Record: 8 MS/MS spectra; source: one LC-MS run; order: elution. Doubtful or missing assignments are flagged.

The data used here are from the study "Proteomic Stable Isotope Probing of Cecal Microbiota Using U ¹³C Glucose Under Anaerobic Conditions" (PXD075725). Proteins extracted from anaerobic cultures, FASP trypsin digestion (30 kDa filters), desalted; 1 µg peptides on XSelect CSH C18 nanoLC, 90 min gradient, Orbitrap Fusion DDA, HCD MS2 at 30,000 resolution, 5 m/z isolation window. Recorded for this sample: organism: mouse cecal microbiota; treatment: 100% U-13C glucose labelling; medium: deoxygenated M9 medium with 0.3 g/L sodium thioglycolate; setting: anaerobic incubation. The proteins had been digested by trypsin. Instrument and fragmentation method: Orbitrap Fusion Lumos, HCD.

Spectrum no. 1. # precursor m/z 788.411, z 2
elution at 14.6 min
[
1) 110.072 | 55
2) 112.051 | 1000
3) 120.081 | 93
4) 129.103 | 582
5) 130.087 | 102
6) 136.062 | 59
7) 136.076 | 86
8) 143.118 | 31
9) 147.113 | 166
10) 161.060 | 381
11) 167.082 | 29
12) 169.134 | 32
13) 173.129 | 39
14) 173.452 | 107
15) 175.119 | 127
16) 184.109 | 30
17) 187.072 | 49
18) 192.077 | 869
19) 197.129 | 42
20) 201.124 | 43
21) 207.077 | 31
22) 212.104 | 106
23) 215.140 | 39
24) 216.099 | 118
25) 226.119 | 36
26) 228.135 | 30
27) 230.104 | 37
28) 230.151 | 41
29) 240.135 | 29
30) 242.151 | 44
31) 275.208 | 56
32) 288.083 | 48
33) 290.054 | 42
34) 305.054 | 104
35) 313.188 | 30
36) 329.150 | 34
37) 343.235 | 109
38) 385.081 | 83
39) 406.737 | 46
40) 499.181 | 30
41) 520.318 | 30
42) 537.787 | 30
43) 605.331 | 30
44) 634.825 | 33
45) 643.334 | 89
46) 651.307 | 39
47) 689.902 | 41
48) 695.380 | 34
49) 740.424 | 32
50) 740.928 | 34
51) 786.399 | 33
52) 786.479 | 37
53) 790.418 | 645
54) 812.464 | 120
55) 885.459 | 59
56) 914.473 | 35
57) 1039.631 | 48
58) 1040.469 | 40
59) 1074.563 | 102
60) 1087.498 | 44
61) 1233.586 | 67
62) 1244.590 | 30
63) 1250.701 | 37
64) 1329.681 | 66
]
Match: unassigned

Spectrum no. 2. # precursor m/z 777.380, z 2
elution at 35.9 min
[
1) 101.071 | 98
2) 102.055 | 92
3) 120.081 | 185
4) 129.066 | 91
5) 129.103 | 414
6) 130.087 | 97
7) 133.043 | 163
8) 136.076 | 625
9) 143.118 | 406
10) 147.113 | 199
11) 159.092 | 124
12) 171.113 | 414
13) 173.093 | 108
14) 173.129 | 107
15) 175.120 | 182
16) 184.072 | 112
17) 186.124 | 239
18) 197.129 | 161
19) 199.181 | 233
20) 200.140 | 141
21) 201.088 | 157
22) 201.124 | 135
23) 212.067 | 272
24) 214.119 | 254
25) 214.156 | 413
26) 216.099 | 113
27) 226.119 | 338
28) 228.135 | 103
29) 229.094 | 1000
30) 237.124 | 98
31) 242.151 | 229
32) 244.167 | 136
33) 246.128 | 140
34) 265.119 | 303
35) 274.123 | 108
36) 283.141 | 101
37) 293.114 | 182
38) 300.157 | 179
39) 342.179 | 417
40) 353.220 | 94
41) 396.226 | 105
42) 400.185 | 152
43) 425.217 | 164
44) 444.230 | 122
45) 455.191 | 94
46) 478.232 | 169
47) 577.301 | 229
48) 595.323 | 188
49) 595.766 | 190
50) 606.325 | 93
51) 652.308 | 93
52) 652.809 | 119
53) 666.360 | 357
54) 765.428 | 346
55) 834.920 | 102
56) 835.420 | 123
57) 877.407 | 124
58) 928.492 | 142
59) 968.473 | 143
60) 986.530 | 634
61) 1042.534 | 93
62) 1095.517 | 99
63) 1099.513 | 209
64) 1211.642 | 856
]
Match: unidentified

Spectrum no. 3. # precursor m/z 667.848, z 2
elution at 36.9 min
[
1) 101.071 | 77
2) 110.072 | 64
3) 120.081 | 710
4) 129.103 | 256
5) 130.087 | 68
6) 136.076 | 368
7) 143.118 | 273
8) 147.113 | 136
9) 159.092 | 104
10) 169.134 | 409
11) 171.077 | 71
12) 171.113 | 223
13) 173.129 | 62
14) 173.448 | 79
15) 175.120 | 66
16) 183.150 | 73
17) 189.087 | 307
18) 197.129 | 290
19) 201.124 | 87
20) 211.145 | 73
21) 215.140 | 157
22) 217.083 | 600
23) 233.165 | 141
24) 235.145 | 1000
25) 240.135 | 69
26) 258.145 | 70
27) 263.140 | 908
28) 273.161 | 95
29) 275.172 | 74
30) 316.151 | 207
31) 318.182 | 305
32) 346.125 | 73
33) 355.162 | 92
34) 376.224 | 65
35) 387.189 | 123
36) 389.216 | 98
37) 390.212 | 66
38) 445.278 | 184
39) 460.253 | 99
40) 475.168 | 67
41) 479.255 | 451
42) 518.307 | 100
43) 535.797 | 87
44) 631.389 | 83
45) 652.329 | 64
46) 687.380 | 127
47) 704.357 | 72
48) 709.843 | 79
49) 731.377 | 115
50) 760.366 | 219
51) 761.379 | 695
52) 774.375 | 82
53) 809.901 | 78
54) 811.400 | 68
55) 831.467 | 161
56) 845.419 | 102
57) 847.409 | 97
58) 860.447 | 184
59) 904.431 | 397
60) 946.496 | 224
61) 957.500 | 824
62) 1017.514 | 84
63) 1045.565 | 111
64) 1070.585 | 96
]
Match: unknown

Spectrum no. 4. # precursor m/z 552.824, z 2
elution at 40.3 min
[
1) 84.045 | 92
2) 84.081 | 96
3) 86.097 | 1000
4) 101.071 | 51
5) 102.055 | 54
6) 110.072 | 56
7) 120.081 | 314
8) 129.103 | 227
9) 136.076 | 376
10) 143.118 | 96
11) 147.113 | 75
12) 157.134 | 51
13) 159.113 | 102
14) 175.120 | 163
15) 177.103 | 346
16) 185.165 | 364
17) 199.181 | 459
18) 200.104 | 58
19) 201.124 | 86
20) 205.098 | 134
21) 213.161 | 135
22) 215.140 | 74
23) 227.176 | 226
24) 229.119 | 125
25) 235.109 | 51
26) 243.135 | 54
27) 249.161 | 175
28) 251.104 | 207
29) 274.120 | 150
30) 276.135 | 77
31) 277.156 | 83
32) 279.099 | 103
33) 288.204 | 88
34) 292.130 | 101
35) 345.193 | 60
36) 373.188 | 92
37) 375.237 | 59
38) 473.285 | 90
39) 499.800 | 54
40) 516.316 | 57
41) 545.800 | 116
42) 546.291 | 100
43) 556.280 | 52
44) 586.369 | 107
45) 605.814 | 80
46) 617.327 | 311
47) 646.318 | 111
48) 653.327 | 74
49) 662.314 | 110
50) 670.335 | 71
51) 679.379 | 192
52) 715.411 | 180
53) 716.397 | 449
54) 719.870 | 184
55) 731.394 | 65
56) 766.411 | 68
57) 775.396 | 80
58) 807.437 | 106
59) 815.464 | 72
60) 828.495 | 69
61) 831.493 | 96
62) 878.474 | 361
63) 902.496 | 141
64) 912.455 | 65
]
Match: LLFEGGTVIR [70%]
Interpreted peaks: 86.097 (immonium L/I); 199.181 (a2+); 878.474 (y8+); 120.081 (immonium F); 617.327 (b6+); 227.176 (b2+); 175.120 (y1+); 84.045 (immonium E-H2O); 288.204 (y2+); 102.055 (immonium E)
Looks chimeric with: GFSVVAEEIR/2 at m/z 553.80, with 205.098 (b2+); 292.130 (b3+); 546.291 (y4+); 716.397 (y6+); 815.464 (y7+); 902.496 (y8+)

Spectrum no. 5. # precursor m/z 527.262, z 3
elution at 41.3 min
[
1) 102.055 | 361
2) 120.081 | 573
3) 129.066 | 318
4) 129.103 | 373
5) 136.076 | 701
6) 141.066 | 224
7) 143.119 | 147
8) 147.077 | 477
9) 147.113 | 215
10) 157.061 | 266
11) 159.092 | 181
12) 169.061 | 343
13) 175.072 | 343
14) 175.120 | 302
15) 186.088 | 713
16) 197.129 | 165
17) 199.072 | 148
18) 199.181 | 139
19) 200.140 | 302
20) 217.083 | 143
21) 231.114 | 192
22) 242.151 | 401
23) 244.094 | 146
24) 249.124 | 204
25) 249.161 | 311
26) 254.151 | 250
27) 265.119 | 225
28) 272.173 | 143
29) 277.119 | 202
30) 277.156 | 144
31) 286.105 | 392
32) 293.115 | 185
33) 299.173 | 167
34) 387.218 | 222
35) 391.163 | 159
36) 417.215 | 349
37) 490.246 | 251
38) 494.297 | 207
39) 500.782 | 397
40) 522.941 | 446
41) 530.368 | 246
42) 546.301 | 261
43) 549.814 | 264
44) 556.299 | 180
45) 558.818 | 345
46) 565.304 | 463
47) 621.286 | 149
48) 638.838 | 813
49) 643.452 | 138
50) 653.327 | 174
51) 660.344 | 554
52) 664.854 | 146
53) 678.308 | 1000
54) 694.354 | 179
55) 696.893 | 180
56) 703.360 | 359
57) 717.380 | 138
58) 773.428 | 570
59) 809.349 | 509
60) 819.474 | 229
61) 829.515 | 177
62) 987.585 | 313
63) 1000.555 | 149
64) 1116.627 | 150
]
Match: no reliable match

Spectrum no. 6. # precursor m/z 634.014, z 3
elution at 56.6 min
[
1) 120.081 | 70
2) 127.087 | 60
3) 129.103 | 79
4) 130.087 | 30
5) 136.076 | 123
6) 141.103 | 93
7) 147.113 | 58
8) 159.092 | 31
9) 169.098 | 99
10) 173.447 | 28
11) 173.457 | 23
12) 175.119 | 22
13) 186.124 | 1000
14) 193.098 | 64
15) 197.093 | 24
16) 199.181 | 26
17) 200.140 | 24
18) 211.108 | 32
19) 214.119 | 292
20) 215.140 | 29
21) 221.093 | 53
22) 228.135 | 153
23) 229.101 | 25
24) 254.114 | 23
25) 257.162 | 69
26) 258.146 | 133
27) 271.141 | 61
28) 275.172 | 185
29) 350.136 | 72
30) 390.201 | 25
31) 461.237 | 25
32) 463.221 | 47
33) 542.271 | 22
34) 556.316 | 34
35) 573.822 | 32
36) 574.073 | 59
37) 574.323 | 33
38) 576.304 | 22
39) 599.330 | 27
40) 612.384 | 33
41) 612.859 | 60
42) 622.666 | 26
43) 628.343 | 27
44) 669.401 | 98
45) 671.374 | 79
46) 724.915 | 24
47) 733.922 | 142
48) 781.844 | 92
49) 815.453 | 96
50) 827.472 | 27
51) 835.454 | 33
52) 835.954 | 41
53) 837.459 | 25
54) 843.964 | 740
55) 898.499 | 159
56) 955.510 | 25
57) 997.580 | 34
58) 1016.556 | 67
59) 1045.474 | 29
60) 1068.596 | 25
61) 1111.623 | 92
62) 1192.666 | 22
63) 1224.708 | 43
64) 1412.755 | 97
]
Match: no reliable match

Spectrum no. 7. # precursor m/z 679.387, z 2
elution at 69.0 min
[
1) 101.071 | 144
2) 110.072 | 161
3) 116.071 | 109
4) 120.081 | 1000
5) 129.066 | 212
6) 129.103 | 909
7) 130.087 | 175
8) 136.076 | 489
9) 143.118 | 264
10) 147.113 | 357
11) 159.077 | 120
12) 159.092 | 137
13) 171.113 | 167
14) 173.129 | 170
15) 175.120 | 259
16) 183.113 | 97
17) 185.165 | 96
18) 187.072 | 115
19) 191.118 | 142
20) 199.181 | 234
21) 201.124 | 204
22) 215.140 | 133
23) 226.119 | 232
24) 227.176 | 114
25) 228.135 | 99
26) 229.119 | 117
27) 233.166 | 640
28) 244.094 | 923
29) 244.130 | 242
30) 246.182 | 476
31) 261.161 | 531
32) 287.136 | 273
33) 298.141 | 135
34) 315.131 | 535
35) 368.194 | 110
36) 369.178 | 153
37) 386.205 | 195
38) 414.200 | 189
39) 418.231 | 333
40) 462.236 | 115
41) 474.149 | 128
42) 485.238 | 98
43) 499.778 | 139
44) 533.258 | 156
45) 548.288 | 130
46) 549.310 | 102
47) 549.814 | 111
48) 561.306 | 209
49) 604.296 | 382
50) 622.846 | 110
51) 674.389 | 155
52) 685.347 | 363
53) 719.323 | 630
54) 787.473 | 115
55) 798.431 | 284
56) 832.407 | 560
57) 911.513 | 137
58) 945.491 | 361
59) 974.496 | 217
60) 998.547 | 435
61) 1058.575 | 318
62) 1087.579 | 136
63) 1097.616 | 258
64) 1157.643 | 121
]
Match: unassigned
Some peaks fit a peptide that may have been co-isolated: AGDAVAFDKVLLLDADGDVK/3 at m/z 678.02, with 129.066 (b2+); 147.113 (y1+); 244.094 (b3+); 246.182 (y2+); 315.131 (b4+); 414.200 (b5+); 418.231 (y4+); 485.238 (b6+); 533.258 (y5+); 604.296 (y6+); 719.323 (y7+); 832.407 (y8+); 945.491 (y9+); 974.496 (b10+); 1058.575 (y10+); 1087.579 (b11+); 1157.643 (y11+)

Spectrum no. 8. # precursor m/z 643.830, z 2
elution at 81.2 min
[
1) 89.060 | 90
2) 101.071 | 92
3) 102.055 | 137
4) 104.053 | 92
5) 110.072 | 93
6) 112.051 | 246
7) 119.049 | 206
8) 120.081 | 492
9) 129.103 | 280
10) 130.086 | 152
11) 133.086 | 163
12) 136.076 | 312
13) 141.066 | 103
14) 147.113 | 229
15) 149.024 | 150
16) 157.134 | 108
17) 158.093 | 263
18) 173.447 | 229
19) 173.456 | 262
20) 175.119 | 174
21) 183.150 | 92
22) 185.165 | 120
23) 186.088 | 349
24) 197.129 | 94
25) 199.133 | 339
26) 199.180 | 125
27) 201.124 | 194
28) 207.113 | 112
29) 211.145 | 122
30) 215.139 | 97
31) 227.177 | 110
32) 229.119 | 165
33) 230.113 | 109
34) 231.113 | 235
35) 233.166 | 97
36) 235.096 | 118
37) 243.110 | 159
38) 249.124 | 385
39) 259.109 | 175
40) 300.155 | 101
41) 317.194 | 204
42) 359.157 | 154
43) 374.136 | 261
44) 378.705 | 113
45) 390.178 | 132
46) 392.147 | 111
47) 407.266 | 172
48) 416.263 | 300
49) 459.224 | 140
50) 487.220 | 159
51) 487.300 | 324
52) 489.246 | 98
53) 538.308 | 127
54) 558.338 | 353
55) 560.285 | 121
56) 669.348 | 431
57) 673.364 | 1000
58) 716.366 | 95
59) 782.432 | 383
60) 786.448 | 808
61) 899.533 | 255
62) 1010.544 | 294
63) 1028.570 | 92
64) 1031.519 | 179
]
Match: EFDLLMMFIK [99%]
Interpreted peaks: 120.081 (immonium F); 669.348 (y5+); 249.124 (a2+); 782.432 (y6+); 1010.544 (y8+); 129.103 (y1-H2O+); 374.136 (b3-H2O+); 147.113 (y1+); 259.109 (b2-H2O+); 407.266 (y3+); 487.220 (b4-H2O+); 130.086 (y1-NH3+); 102.055 (a1+); 538.308 (y4+); 392.147 (b3+); 104.053 (immonium M)